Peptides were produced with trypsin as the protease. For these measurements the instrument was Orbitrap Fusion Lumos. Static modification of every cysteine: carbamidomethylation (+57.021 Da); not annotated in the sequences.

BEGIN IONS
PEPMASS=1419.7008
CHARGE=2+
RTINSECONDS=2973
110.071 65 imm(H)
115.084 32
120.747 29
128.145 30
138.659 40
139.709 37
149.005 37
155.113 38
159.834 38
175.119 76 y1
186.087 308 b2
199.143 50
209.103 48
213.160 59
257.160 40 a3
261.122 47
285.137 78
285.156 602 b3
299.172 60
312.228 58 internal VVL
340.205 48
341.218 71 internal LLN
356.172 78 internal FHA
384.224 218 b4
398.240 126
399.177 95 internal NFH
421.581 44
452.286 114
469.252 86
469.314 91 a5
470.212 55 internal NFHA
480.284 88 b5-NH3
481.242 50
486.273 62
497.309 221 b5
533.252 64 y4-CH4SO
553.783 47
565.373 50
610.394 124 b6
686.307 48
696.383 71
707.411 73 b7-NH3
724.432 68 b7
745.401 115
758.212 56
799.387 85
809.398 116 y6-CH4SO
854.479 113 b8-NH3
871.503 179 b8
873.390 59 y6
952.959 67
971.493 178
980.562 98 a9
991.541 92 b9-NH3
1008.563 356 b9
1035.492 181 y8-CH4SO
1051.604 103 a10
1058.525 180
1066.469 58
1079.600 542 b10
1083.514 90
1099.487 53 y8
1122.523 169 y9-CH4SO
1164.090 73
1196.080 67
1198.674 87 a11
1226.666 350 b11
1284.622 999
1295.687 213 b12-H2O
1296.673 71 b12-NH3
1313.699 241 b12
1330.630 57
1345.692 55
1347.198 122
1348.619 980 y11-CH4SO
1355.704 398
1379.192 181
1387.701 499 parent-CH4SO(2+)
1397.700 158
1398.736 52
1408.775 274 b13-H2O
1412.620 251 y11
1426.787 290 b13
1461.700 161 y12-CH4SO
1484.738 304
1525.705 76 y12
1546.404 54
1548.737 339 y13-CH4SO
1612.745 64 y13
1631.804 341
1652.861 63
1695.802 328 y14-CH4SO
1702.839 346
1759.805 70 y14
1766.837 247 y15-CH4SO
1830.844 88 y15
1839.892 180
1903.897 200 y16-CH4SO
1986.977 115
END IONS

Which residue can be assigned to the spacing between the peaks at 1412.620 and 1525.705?
The spacing comes out at 113.085. That corresponds to leucine or isoleucine (L/I), residue mass 113.084.

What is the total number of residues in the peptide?
Its length is 24 residues.

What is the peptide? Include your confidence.
GQVVLLNFHAFSLPESPEYIM(ox)QM(ox)R
Confidence in the match: 99%

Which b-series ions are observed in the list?
b2, b3, b4, b5, b6, b7, b8, b9, b10, b11, b12 and b13.